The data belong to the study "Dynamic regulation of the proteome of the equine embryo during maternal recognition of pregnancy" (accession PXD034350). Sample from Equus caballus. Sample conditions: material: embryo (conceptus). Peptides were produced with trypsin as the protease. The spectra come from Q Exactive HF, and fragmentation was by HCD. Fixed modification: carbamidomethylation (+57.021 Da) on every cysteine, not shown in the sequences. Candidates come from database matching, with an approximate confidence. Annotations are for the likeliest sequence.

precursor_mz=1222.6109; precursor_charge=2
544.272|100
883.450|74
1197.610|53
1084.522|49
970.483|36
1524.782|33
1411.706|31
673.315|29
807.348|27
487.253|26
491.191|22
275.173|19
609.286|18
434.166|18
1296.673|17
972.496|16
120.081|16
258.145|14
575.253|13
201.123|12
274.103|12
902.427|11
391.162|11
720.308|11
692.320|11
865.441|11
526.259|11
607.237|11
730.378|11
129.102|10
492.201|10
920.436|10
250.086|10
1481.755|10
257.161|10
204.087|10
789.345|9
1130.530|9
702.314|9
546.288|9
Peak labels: 275.173: y2+, 487.253: y4+, 544.272: y5+, 673.315: y6+, 883.450: y8+, 970.483: y9+, 1084.522: y10+, 1197.610: y11+, 1296.673: y12+, 1411.706: y13+, 1524.782: y14+, 201.123: b2+, 692.320: b7+, 807.348: b8+, 920.436: b9+, 129.102: y1-H2O+, 257.161: y2-H2O+, 258.145: y2-NH3+, 526.259: y5-H2O+, 865.441: y8-H2O+, 789.345: b8-H2O+, 902.427: b9-H2O+, 1130.530: b11-H2O+, 274.103: internal-SEG, 391.162: internal-GFAD, 609.286: internal-PLEGPD, 120.081: imm F
Candidate: VTSEGFADILDVLNSPLEGPDQK
Estimated confidence: near certain
Mods: none; Precursor error: -1.9 ppm; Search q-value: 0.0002; Order not shown by the fragments: V1-T2, S3-A7, P16-L17, P20-D21, Q22-K23